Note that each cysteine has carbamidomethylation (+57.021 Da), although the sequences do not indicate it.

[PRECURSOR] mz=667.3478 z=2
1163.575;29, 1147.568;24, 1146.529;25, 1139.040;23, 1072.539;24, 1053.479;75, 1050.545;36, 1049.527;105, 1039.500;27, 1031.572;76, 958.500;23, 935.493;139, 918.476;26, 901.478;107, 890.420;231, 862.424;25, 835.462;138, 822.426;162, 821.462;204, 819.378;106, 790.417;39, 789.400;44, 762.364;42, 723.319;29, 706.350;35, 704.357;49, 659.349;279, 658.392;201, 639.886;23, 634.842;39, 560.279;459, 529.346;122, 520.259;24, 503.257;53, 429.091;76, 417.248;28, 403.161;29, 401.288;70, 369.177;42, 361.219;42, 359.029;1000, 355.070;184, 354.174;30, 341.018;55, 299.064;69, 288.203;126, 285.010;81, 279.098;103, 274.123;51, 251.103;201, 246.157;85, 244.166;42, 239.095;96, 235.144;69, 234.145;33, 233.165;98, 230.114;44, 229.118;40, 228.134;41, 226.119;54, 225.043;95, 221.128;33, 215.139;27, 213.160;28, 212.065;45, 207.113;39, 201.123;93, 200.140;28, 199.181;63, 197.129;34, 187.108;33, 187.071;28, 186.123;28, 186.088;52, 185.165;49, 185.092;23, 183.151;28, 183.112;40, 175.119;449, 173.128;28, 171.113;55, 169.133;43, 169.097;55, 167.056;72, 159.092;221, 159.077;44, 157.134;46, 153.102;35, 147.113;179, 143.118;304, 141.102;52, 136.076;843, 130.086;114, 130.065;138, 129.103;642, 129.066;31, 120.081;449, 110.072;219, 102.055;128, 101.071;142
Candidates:
1. GLNNNYEQLIR, 0.99
Modifications: none | Chemical formula: C57H92N18O19 | Theoretical neutral mass: 1332.6786 Da | Precursor error: +1.8 ppm | Source protein: Uncharacterized protein (Tb09.160.5620, Q38EI6) | Location: 73-83 | Residues whose order the peaks leave open: G1-L2
Assignments: imm(Q) 101.071; imm(E) 102.055; imm(Y) 136.076; a2 143.118; b2-18 153.102; b2 171.113; y1 175.119; y2 288.203; y3 401.288; y4 529.346; y5 658.392; y6 821.462; y7-17 918.476; y7 935.493; y8 1049.527; y9 1163.575

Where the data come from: The biological source of the sample is Trypanosoma brucei. Sample conditions: material: cells; time: bloodstream form. Cleavage enzyme: trypsin. Recorded on Q Exactive. Fragment peaks have been charge-reduced to 1+ wherever their charge could be determined.